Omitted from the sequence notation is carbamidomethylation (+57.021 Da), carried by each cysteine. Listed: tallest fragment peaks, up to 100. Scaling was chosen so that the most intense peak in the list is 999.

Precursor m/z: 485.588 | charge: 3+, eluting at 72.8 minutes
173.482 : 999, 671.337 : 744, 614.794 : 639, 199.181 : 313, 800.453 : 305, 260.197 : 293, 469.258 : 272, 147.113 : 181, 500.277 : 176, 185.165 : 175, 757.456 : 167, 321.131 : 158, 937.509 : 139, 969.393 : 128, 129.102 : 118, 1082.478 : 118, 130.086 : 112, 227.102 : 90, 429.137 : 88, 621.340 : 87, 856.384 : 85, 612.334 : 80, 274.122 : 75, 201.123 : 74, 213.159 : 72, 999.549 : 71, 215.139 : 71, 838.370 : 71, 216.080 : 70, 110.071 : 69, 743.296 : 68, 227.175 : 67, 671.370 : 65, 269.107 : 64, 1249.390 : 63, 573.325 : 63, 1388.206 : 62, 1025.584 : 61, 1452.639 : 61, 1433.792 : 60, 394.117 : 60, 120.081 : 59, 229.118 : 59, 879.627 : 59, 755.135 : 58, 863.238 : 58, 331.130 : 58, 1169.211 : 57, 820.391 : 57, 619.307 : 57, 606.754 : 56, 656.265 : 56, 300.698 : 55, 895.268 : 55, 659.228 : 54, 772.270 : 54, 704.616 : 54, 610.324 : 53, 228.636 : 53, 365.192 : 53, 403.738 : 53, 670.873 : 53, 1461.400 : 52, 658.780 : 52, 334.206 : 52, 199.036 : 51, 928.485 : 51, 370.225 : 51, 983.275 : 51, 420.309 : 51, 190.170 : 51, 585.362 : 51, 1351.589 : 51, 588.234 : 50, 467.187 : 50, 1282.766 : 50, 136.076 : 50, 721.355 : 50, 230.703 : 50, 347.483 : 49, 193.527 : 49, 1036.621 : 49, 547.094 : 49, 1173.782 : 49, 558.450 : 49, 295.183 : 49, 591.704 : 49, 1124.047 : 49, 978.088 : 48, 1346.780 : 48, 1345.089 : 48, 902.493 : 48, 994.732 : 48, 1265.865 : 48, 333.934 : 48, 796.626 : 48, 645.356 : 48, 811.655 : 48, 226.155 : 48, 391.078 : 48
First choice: ILCMHGGLSPELK - 99%
Modifications: only the fixed ones
Molecular formula: C63H107N17O18S2
Organism: Chlamydomonas reinhardtii
Neutral mass: 1453.742 Da
Explained peaks: 671.337 = y(12)++, 614.794 = y(11)++, 199.181 = a(2), 800.453 = y(8), 260.197 = y(2), 469.258 = y(9)++, 147.113 = y(1), 937.509 = y(9), 129.102 = y(1)-H2O, 130.086 = y(1)-NH3, 429.137 = int(CMH), 110.071 = Imm-H, 227.175 = b(2), 573.325 = y(5), 365.192 = int(HGGL)

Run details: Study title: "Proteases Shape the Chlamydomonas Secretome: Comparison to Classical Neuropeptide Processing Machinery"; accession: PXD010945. The sample analysed here came from Chlamydomonas reinhardtii. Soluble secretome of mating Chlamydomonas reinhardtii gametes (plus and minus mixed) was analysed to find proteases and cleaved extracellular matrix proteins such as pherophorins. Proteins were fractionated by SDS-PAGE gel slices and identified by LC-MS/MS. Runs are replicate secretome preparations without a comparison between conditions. Recorded for this sample: material: soluble secretome of mating gametes; extract: SDS-PAGE gel slice, tryptic digest. Digestion of the proteins employed trypsin. How were the spectra acquired? On Orbitrap Fusion, using HCD.